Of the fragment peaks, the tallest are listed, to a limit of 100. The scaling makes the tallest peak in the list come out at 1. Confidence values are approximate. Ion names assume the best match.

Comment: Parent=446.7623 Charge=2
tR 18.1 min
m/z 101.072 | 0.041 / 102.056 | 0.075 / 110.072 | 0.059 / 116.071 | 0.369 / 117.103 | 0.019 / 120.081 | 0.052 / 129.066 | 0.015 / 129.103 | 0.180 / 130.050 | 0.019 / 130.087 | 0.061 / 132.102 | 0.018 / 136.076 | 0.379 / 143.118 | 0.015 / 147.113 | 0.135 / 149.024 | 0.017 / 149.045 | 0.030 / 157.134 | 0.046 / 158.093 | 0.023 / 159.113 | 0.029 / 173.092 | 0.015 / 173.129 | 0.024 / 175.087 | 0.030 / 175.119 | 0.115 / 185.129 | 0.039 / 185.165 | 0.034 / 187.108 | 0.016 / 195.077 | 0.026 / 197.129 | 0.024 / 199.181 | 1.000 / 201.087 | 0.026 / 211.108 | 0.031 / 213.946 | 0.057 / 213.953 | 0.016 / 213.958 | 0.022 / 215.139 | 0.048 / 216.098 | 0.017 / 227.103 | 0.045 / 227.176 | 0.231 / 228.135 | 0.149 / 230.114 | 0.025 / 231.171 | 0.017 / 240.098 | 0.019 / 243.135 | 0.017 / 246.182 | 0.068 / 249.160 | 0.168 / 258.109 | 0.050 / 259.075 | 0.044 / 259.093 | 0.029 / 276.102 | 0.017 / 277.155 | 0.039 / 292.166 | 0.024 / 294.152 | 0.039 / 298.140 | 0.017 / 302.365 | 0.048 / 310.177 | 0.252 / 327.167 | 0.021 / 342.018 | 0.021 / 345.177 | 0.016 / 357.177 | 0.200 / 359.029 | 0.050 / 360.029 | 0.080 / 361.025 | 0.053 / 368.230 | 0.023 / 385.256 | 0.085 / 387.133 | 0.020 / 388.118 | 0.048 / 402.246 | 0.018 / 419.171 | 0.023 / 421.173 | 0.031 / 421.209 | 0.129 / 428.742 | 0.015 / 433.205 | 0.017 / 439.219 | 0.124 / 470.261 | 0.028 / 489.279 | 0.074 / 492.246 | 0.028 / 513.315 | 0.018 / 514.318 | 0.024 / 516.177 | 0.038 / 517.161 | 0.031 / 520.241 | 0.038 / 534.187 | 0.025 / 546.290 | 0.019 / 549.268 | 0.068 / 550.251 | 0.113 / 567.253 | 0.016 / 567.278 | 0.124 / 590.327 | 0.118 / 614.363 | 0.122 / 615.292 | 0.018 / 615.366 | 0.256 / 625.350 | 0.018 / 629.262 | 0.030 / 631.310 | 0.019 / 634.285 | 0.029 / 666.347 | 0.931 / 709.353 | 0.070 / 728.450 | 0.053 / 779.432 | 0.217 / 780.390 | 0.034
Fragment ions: 101.07 = immonium Q; 102.06 = immonium E; 129.10 = y1-18; 130.09 = y1-17; 136.08 = immonium Y; 147.11 = y1; 199.18 = a2; 227.18 = b2; 228.14 = internal VQ; 230.11 = internal QE-28; 240.10 = internal QE-18; 258.11 = internal QE; 292.17 = y2-18; 310.18 = y2; 357.18 = internal VQE; 421.17 = internal QEY; 421.21 = y3-18; 439.22 = y3; 470.26 = internal IVQE; 520.24 = internal VQEY; 549.27 = y4-18; 550.25 = y4-17; 567.28 = y4; 666.35 = y5; 779.43 = y6
Candidate sequences:
* LIVQEYK, 99%
Monoisotopic mass: 891.5066 Da
Matched intensity: 58%
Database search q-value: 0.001
Precursor neutral mass: 891.510 Da
Stretches of unproven order: none

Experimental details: Taxonomy: Legionella pneumophila. Protease: trypsin. Instrument: Q Exactive, HCD.